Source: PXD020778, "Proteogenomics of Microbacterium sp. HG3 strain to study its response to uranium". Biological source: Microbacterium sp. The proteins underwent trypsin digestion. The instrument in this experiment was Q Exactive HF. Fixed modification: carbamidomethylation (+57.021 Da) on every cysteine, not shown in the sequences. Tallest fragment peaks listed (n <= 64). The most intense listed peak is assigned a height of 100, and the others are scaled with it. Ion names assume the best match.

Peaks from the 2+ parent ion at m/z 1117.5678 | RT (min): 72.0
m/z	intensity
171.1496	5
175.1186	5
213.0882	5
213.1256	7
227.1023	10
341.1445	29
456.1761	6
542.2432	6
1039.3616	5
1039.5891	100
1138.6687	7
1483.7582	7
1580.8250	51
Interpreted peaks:
171.15: a2
175.12: y1
213.09: internal DP
227.10: internal PE
341.14: internal PEN
542.24: internal PTEDV
1039.59: y11
1483.76: y15
1580.83: y16
Interpretation: VVDPENPTEDVPAGAAGELVVR [60%]; or another sequence or form [40%]
Observed mass: 2233.121 Da